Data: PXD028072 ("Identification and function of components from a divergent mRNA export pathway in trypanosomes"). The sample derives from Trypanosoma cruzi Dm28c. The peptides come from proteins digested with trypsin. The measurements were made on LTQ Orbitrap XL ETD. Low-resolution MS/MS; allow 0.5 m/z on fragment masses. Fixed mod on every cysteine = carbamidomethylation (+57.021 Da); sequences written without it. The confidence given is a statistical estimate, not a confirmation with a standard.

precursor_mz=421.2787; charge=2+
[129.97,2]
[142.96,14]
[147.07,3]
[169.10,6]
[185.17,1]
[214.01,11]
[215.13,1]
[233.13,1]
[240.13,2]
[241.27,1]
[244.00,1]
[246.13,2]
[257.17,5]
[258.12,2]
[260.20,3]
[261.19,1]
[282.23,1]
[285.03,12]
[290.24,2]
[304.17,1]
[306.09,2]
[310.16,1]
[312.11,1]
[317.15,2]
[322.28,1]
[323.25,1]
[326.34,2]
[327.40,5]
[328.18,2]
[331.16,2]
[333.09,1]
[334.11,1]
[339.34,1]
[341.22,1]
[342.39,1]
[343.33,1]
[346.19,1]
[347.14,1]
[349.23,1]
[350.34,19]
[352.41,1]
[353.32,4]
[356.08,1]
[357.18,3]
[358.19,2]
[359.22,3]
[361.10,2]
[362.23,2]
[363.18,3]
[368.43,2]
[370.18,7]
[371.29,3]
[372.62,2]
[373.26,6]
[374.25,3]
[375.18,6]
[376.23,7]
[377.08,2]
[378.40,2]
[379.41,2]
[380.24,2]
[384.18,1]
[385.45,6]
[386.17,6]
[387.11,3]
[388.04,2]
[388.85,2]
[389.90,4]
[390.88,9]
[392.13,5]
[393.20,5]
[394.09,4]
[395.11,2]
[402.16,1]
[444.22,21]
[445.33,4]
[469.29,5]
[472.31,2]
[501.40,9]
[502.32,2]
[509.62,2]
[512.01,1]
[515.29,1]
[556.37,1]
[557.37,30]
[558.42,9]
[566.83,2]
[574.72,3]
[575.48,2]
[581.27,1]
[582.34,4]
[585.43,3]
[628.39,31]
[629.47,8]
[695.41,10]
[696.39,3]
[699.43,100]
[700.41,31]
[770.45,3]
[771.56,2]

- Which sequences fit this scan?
  AAAALALIK
Confidence: high

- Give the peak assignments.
  b2	142.96
y1	147.07
b3	214.01
a4	257.17
y2	260.20
b4	285.03
y7++	350.34
a5	370.18
y3	373.26
b5-H2O	380.24
y4	444.22
y4 iso1	445.33
b6	469.29
y5	557.37
y5 iso1	558.42
b7	582.34
y6	628.39
y6 iso1	629.47
b8	695.41
b8 iso1	696.39
y7	699.43
y7 iso1	700.41
y8	770.45
y8 iso1	771.56

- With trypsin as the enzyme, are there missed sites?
  None.